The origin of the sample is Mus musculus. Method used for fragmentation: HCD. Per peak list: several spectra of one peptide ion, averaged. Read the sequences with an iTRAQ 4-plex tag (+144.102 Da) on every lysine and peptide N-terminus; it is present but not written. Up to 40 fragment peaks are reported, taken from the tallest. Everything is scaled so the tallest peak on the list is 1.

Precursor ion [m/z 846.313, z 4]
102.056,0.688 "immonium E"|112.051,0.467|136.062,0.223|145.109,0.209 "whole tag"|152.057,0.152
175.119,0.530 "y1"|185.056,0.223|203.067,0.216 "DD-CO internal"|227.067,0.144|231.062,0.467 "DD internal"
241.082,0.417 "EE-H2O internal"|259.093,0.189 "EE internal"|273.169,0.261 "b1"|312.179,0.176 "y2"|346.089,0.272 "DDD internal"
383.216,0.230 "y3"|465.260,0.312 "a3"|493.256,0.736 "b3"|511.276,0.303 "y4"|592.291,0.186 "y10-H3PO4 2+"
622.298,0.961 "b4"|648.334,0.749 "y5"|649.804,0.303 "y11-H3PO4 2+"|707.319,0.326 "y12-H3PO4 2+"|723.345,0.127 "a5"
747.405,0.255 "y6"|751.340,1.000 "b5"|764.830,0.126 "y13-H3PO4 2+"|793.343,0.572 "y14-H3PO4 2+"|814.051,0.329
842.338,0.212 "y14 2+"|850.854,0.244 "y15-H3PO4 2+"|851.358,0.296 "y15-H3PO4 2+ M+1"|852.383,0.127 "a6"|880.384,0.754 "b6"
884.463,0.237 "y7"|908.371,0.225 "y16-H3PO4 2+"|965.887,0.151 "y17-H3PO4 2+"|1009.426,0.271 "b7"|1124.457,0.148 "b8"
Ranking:
#1 QGYEEEEDDDDDDGDDDS(+79.97)TEHVHQAHR	leaning
#2 QGYEEEEDDDDDDGDDDST(+79.97)EHVHQAHR	doubtful
Positional isomers that this scan does not fully resolve.